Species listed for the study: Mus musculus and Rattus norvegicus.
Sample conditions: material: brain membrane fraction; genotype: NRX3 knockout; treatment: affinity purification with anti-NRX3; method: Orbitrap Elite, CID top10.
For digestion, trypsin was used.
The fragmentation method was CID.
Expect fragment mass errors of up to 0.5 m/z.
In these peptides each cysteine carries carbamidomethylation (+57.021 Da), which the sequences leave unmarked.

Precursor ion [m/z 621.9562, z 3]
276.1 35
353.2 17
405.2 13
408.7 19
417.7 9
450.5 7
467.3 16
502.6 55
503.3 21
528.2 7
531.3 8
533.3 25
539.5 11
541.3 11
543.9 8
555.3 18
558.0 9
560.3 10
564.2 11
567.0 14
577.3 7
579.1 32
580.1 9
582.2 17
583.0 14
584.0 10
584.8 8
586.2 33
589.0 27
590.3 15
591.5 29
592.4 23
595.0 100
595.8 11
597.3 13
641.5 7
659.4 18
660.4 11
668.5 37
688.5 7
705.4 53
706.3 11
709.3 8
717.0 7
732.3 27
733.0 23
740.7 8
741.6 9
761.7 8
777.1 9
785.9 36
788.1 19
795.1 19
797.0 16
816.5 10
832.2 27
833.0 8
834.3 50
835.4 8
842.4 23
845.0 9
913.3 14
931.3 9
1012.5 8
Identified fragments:
276.1,y2 +TR
405.2,y3 +E
533.3,y4 +K
705.4,y6 +GD
353.2,y6++
834.3,y7 +E
417.7,y7++
467.3,y8++ +V
502.6,y9++ +A
560.3,y10++ +N(deam)
668.5,y12++ +ES
732.3,y13++ +K
797.0,y14++ +E
579.1,y16+++ +AA
931.3,b9
795.1,b15++
1012.5,b10-H2O
785.9,b15-H2O++
706.3,y6 isotope
835.4,y7 isotope
Top hit: EAAEKESN(deam)AVEGDKETR - 95%
PTMs: deamidation on N8; Chemical formula: C74H122N22O34; Source protein: Voltage-dependent N-type calcium channel subunit alpha-1B (Cacna1b, O55017); Location: 991-1007; Protein's organism: Mus musculus; Neutral mass: 1862.847 Da; Residues whose order the peaks leave open: E6-S7, G12-D13, T16-R17